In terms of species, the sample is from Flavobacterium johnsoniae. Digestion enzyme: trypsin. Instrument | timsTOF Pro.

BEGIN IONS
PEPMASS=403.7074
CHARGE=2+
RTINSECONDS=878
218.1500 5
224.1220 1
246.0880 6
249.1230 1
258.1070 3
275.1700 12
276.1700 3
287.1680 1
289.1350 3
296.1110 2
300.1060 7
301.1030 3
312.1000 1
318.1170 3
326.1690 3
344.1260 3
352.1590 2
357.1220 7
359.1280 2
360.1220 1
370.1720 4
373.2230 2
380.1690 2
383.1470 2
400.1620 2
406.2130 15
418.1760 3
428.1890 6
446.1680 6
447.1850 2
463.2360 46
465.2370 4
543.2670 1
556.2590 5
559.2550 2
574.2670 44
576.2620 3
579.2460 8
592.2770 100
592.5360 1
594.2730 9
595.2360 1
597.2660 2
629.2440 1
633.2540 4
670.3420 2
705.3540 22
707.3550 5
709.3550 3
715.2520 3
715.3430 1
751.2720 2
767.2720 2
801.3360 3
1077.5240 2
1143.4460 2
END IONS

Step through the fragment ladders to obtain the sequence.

The precursor, m/z 403.7074 with charge state 2+, has neutral mass 805.400 Da.

Start at 19.018 (water plus a proton) and follow the y series from the C-terminus:
y2 218.1500: +199.1322 = a gap that fits A + K (order open)
y3 275.1700: +57.0200 = G
y4 406.2130: +131.0430 = M
y5 463.2360: +57.0230 = G
y6 592.2770: +129.0410 = E
y7 705.3540: +113.0770 = L/I
Last y -> MH+ (whole peptide): 101.05 = T

Combined: TLEGMG[199.1322 Da]. These steps give only the mass of each gap. L = Leu or Ile.

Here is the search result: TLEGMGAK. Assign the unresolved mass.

199.1322: AK, 199.132 by calculation
The whole peptide comes to 805.400 Da, against 805.400 measured.

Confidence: almost certain
Fragment matches: {"y6": 592.2770, "y5": 463.2360, "y6-H2O": 574.2670, "y7": 705.3540, "y4": 406.2130, "y3": 275.1700, "y2": 218.1500, "b3-H2O": 326.1690}